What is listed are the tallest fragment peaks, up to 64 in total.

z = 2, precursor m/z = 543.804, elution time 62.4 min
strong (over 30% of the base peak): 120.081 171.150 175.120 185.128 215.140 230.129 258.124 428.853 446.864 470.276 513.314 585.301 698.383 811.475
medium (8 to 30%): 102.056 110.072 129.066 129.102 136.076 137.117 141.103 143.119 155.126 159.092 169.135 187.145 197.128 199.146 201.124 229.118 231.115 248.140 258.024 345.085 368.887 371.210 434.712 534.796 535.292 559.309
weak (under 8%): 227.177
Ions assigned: 120.081 is imm. F; 185.128 is y1; 811.475 is y6; 470.276 is y3; 698.383 is y5; 585.301 is y4; 258.124 is b2-H2O; 248.140 is a2; 535.292 is precursor-NH3(2+); 534.796 is precursor-H2O(2+); 201.124 is internal-ID-CO; 229.118 is internal-ID; 371.210 is b3-H2O; 159.092 is imm. W; 227.177 is internal-LI
Plausible peptides:
  QFLIDWVR[+10.0083], probability 0.99
Modified residues: a heavy SILAC label on R8
Molecular formula: C46[13C]6H77N9[15N]4O12
Monoisotopic mass: 1085.5897 Da
Share of listed intensity explained: 45%
Backbone bonds with an ion: 5 of 7
Observed mass: 1085.593 Da

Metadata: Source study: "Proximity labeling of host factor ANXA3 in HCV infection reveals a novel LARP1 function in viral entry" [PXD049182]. Digestion of the proteins employed trypsin. Fragmentation: HCD; instrument: Q Exactive.